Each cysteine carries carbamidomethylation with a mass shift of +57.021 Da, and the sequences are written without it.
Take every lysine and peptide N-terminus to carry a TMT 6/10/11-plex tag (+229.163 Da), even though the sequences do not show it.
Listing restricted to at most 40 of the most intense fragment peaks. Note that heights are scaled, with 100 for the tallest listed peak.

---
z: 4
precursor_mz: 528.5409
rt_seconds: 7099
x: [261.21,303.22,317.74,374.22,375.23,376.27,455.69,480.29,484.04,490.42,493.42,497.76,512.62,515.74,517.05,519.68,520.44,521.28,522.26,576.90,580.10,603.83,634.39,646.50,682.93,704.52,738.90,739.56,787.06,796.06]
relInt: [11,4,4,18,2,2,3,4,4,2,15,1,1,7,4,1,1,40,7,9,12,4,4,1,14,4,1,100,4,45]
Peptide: QIM(+15.99)HHFIPDLLFAQR
How sure: secure
Other candidates: none
Modified residues: oxidation on M3
Calculated mass: 2110.1349 Da
Intensity explained: 90%
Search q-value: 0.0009
Residues whose order the peaks leave open: Q1-I7, P8-D9, Q14-R15
Annotation:
ion	m/z
b10 2+	739.56
b11 2+	796.06
y4	521.28
y3	374.22
b10 3+	493.42
b9 2+	682.93
b12 3+	580.10
y4 2+	261.21
b7 2+	576.90
y4 isotope	522.26
y2	303.22
b13 3+	603.83
y5 2+	317.74
b11-H2O 2+	787.06
y8 2+	480.29
y5	634.39
y3 isotope	375.23

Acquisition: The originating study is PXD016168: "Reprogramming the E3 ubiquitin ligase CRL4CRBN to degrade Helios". Organism of origin: Homo sapiens. Experimental condition: run type: fraction series; strain: Jurkat; material: cells; health: T-cell acute lymphoblastic leukemia cell line; time: 4 hours; tmt channels: vehicle (DMSO) x3, ALV1 1 µM, ALV2 1 µM; fraction: 4. Enzyme: trypsin. Fragmentation by CID; spectra measured on Orbitrap Fusion Lumos. Fragments were measured at unit resolution, so match them within 0.5 m/z.